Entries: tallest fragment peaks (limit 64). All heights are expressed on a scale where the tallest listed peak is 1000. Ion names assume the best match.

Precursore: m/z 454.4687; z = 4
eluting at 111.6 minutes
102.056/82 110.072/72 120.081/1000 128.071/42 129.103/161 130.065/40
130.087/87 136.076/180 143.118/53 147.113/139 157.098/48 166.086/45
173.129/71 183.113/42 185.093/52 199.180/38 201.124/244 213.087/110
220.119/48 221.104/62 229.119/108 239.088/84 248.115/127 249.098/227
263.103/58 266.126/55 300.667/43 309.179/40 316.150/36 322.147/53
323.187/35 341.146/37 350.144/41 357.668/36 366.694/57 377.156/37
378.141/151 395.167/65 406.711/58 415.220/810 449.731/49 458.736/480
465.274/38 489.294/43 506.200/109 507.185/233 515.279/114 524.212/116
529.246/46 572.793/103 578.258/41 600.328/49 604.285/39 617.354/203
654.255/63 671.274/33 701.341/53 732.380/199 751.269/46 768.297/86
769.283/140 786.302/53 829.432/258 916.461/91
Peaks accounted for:
102.056	E immonium
110.072	H immonium
120.081	F immonium
129.103	y1-18
130.087	y1-17
147.113	y1
157.098	int. SP-28
173.129	int. LS-28
183.113	int. LS-18
185.093	int. SP
201.124	int. LS
213.087	int. PD
229.119	int. DL
248.115	b2-18
249.098	b2-17
263.103	int. FD
266.126	b2
300.667	y4-17^2
309.179	y4^2
316.150	int. DLS
341.146	int. PDQ
366.694	y5^2
377.156	b3-18
378.141	b3-17
395.167	b3
406.711	y6-17^2
415.220	y6^2
449.731	y7-18^2
458.736	y7^2
489.294	y3
506.200	b4-18
507.185	b4-17
515.279	y8^2
524.212	b4
572.793	y9^2
600.328	y4-17
617.354	y4
654.255	b5-17
671.274	b5
732.380	y5
768.297	b6-18
769.283	b6-17
786.302	b6
829.432	y6
916.461	y7
Peptide call: QHEEFDLSPDQWRK
Probability: 99%
PTMs: none
Mass error: +4.0 ppm
Explained intensity: 86%
Bond coverage: 11 of 13
Protein match: Telomerase-binding protein EST1A (SMG6, Q86US8)
Protein positions: 824-837
Organism: Homo sapiens
Precursor neutral mass: 1813.846 Da
Order not shown by the fragments: Q1-H2, W12-R13

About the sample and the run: Taxonomy: Homo sapiens. Sample conditions: material: colorectal tissue, microdissected cells (FFPE); clinical group: adenoma. The digestion used trypsin. These are HCD spectra.